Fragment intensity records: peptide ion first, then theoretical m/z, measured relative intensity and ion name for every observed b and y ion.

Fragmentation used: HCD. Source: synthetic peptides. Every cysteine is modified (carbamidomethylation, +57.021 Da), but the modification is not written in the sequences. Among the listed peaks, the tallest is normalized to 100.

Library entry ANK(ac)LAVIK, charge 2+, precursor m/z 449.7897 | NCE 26
<pre>
1) pic 147.113 / 62 [y1]
2) pic 186.087 / 32 [b2]
3) pic 260.197 / 52 [y2]
4) pic 356.193 / 54 [b3]
5) pic 357.250 / 21 [y6++]
6) pic 359.265 / 29 [y3]
7) pic 414.271 / 52 [y7++]
8) pic 430.302 / 67 [y4]
9) pic 469.277 / 10 [b4]
10) pic 540.314 / 10 [b5]
11) pic 543.386 / 86 [y5]
12) pic 639.382 / 10 [b6]
13) pic 713.492 / 100 [y6]
14) pic 752.466 / 4 [b7]
15) pic 827.535 / 17 [y7]
</pre>

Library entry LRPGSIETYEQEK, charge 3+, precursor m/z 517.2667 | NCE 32
<pre>
1) pic 147.113 / 9 [y1]
2) pic 256.153 / 7 [b5++]
3) pic 270.192 / 24 [b2]
4) pic 276.155 / 11 [y2]
5) pic 312.695 / 6 [b6++]
6) pic 348.664 / 9 [y5++]
7) pic 377.216 / 16 [b7++]
8) pic 399.187 / 6 [y6++]
9) pic 404.214 / 16 [y3]
10) pic 424.267 / 5 [b4]
11) pic 427.740 / 9 [b8++]
12) pic 509.272 / 1 [b9++]
13) pic 511.299 / 100 [b5]
14) pic 533.257 / 46 [y4]
15) pic 624.383 / 64 [b6]
16) pic 640.804 / 1 [y11++]
17) pic 696.320 / 42 [y5]
18) pic 753.425 / 31 [b7]
19) pic 797.368 / 54 [y6]
20) pic 854.473 / 7 [b8]
21) pic 926.410 / 18 [y7]
</pre>

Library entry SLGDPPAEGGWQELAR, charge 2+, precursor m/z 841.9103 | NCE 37
<pre>
1) pic 175.119 / 17 [y1]
2) pic 201.123 / 24 [b2]
3) pic 246.156 / 7 [y2]
4) pic 258.145 / 9 [b3]
5) pic 359.240 / 12 [y3]
6) pic 373.172 / 7 [b4]
7) pic 470.225 / 3 [b5]
8) pic 523.257 / 1 [y9++]
9) pic 607.302 / 36 [y11++]
10) pic 616.341 / 10 [y5]
11) pic 638.314 / 2 [b7]
12) pic 655.828 / 100 [y12++]
13) pic 767.357 / 5 [b8]
14) pic 802.421 / 8 [y6]
15) pic 824.378 / 1 [b9]
16) pic 859.442 / 13 [y7]
17) pic 916.464 / 61 [y8]
18) pic 1045.506 / 40 [y9]
19) pic 1116.543 / 41 [y10]
20) pic 1213.596 / 78 [y11]
21) pic 1310.649 / 45 [y12]
22) pic 1482.697 / 2 [y14]
</pre>

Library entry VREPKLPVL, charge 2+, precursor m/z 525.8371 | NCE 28
<pre>
1) pic 231.170 / 3 [y2]
2) pic 256.177 / 2 [b2]
3) pic 328.223 / 61 [y3]
4) pic 362.229 / 5 [b6++]
5) pic 385.219 / 7 [b3]
6) pic 410.756 / 33 [b7++]
7) pic 441.307 / 7 [y4]
8) pic 460.290 / 100 [b8++]
9) pic 610.367 / 20 [b5]
10) pic 666.455 / 3 [y6]
11) pic 723.451 / 90 [b6]
12) pic 795.497 / 2 [y7]
</pre>

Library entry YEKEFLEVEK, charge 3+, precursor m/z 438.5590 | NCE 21
<pre>
1) pic 147.113 / 18 [y1]
2) pic 188.116 / 2 [y3++]
3) pic 211.108 / 3 [b3++]
4) pic 252.637 / 4 [y4++]
5) pic 275.629 / 3 [b4++]
6) pic 276.155 / 13 [y2]
7) pic 293.113 / 18 [b2]
8) pic 309.179 / 14 [y5++]
9) pic 349.163 / 12 [b5++]
10) pic 375.224 / 44 [y3]
11) pic 382.713 / 7 [y6++]
12) pic 405.705 / 20 [b6++]
13) pic 421.208 / 3 [b3]
14) pic 470.227 / 13 [b7++]
15) pic 504.266 / 100 [y4]
16) pic 511.282 / 60 [y8++]
17) pic 519.761 / 2 [b8++]
18) pic 550.251 / 8 [b4]
19) pic 575.803 / 52 [y9++]
20) pic 584.282 / 1 [b9++]
21) pic 617.350 / 20 [y5]
22) pic 697.319 / 27 [b5]
23) pic 764.419 / 4 [y6]
24) pic 810.403 / 7 [b6]
25) pic 893.461 / 5 [y7]
26) pic 939.446 / 4 [b7]
</pre>